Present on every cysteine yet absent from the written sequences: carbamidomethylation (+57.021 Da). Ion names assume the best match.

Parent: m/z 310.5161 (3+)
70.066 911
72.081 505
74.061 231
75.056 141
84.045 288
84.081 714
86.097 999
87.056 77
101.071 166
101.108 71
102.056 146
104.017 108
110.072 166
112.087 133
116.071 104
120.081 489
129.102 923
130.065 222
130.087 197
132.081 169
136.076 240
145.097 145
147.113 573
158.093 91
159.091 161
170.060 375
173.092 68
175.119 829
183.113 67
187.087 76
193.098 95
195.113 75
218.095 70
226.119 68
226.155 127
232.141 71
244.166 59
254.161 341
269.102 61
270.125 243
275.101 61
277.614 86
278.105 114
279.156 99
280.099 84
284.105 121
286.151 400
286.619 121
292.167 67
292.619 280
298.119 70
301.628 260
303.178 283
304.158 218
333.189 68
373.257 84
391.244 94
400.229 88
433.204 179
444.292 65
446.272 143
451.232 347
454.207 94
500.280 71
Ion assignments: 175.119: y1; 304.158: y2; 451.232: y3; 226.119: y3++; 254.161: b2; 158.093: y1-NH3; 286.151: y2-H2O; 70.066: P immonium; 84.045: E-H2O immonium; 84.081: K-NH3 immonium; 101.108: K immonium; 102.056: E immonium; 112.087: R-NH3 immonium; 120.081: F immonium
Candidates, best first: {"RPPKFER": "85%"}
Mods: none | Elemental formula: C42H68N14O10 | Calculated monoisotopic mass: 928.5243 Da | Precursor error: +2.3 ppm | Explained intensity: 36% | Cleavages seen: 4 of 6 | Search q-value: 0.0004 | Source protein: Protein PRRC2C (PRRC2C, Q9Y520) | Protein positions: 1405-1411 | Taxon: Homo sapiens | Measured neutral mass: 928.526 Da | Order not shown by the fragments: R1-P2, P3-K4

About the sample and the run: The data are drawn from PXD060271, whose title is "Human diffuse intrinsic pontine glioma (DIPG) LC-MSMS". This sample is of Homo sapiens origin. Whole cell lysates pulled down with anti-Flag affinity gel; eluates run on SDS-PAGE, Coomassie-stained, all bands excised and in-gel digested; LC-MS/MS on Q Exactive HF; proteins searched against human UniProt at 1% FDR. Experimental condition: material: cells; extract: anti-Flag immunoprecipitation. Enzyme used for proteolysis: trypsin. These are HCD spectra acquired on Q Exactive HF.